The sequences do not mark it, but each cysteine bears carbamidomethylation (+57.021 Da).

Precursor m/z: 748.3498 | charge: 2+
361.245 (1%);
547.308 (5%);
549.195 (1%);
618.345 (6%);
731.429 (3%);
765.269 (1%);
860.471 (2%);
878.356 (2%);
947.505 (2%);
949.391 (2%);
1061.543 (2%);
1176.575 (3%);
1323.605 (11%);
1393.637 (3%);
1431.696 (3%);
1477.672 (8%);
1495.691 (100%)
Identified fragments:
y2+: 361.25
y4+: 547.31
b5+: 549.20
y5+: 618.35
y6+: 731.43
b7+: 765.27
y7+: 860.47
b8+: 878.36
y8+: 947.51
b9+: 949.39
y9+: 1061.54
y10+: 1176.58
y11+: 1323.61
p+: 1495.69
Sequence: TAM(ox)DNSEIAGEK(hib)K (90%)
Chemical formula: C60H102N16O26S | Calculated monoisotopic mass: 1494.6872 Da | Mass error: -1.4 ppm | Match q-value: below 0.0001 | From protein: MICOS complex subunit Mic60 (Immt, Q8CAQ8) | Position in protein: 257-269 | Observed mass: 1494.685 Da | Order not fixed by the main ion series: T1-A2, G10-E11, K12-K13

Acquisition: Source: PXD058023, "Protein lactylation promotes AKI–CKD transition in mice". Organism of origin: Mus musculus. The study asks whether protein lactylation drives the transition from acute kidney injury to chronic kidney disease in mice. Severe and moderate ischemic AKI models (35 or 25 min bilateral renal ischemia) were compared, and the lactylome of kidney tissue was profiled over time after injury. Sample details: material: kidney. Digest: trypsin. Acquisition instrument: timsTOF Pro. The software merged each recognised isotope cluster into one peak at charge 1.